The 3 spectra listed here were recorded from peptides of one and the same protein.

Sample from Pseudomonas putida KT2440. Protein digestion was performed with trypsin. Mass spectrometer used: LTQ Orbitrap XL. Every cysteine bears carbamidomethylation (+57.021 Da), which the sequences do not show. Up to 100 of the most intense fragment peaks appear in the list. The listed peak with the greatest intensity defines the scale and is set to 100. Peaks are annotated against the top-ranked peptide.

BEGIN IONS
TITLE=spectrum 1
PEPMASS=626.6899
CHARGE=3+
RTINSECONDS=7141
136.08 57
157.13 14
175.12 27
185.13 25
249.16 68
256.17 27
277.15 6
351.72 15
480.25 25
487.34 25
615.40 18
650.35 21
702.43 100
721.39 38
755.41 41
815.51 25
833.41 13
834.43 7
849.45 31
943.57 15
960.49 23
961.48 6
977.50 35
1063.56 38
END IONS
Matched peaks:
m/z 175.12: y1+ +R
m/z 487.34: y4+ +ALK
m/z 615.40: y5+ +Q
m/z 702.43: y6+ +S
m/z 351.72: y6++
m/z 815.51: y7+ +L
m/z 943.57: y9+ +GA
m/z 755.41: y14++
m/z 185.13: b2+ +LA
m/z 256.17: b3+ +A
m/z 1063.56: b11+
m/z 157.13: a2+
Assignment: LAALHEQATGALSQALKR
Chance of being right: 0.99

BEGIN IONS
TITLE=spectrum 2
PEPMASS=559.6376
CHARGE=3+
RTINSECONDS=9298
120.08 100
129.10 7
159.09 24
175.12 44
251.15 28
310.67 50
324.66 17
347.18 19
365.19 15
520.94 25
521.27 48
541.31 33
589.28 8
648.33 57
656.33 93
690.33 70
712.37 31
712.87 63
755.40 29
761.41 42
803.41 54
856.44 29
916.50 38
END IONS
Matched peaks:
m/z 175.12: y1+ +R
m/z 589.28: y4+ +NYH
m/z 690.33: y5+ +T
m/z 803.41: y6+ +L
m/z 916.50: y7+ +L
m/z 365.19: b3+ +HVQ
m/z 648.33: b5+ +PW
m/z 324.66: b5++
m/z 761.41: b6+ +I
m/z 712.37: y11-NH3++
m/z 347.18: b3-H2O+
m/z 159.09: Imm-W
Assignment: HVQPWILLTNYHR
Chance of being right: 0.99

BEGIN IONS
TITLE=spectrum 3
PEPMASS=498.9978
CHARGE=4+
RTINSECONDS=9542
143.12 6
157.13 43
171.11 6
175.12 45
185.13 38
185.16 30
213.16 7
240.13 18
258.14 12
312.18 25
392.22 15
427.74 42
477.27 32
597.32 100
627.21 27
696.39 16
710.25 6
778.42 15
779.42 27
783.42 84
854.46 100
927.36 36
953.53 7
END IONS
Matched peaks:
m/z 175.12: y1+ +R
m/z 312.18: y2+ +H
m/z 597.32: y4+ +VW
m/z 696.39: y5+ +V
m/z 783.42: y6+ +S
m/z 392.22: y6++
m/z 854.46: y7+ +A
m/z 427.74: y7++
m/z 953.53: y8+ +V
m/z 477.27: y8++
m/z 627.21: b6+
m/z 927.36: b9+ +TQA
m/z 710.25: b7-H2O+
m/z 143.12: int VA-CO
m/z 157.13: int AL-CO
m/z 171.11: int VA
m/z 185.13: int AL
m/z 185.16: int LV-CO
m/z 213.16: int LV
m/z 240.13: int VAS-H2O
m/z 258.14: int VAS
Assignment: GMDHGETQALVASVVWHR
Chance of being right: 0.99

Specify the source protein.
AMP nucleosidase (amn, Q88DP5).

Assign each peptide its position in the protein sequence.
LAALHEQATGALSQALKR (18-35), HVQPWILLTNYHR (198-210), GMDHGETQALVASVVWHR (243-260).

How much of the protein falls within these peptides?
Covered residues: 49/487 (10%).